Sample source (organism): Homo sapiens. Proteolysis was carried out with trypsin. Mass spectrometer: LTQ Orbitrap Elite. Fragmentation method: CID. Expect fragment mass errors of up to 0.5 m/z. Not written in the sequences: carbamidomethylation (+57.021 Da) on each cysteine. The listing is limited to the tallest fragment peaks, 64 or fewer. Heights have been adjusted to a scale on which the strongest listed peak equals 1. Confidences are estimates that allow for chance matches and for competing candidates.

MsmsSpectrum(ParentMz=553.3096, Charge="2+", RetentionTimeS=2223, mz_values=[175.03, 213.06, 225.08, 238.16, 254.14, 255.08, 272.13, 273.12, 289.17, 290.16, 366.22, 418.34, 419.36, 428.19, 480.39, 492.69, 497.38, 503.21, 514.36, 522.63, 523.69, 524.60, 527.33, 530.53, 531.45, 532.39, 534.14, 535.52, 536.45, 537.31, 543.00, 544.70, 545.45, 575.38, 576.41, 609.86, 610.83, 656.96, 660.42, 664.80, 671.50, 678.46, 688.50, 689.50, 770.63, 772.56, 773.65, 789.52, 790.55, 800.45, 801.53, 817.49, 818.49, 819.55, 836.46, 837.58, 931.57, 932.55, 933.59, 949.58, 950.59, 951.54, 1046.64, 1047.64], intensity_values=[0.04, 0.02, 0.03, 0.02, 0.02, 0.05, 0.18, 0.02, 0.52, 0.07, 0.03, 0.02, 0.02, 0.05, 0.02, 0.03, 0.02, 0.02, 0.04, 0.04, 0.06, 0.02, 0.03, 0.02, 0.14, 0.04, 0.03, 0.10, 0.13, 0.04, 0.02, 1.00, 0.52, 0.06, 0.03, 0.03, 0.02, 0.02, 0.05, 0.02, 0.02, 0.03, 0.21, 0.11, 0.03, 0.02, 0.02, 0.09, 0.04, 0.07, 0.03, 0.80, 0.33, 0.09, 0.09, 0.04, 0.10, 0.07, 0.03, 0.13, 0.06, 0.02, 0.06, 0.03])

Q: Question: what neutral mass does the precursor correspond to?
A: It is 1104.605 Da, since (m/z − 1.00728) × 2 gives that value.

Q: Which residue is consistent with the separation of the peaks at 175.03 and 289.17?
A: The spacing comes out at 114.14. That corresponds to asparagine (N), residue mass 114.04.

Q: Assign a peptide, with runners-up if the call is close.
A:
1. RLGTFLENR, 99%

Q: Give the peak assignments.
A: 175.03 y1 +R, 289.17 y2 +N, 418.34 y3 +E, 531.45 y4 +L, 678.46 y5 +F, 836.46 y7 +GT, 949.58 y8 +L, 428.19 b4, 575.38 b5 +F, 688.50 b6 +L, 817.49 b7 +E, 931.57 b8 +N, 272.13 y2-NH3, 514.36 y4-NH3, 660.42 y5-H2O, 671.50 b6-NH3, 800.45 b7-NH3, 789.52 a7, 544.70 parent-H2O++, 532.39 y4 M+1, 576.41 b5 M+1, 689.50 b6 M+1, 801.53 b7-NH3 M+1, 818.49 b7 M+1, 837.58 y7 M+1, 950.59 y8 M+1

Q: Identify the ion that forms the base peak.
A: What appears at m/z 544.70 is parent-H2O++, namely the whole peptide after loss of water.

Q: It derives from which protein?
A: Histone acetyltransferase p300 (EP300, Q09472), residues 1297 to 1305.

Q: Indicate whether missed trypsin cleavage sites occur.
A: Yes; the enzyme missed 1, after R1.

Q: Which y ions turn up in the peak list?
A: y1, y2, y3, y4, y5, y7 and y8.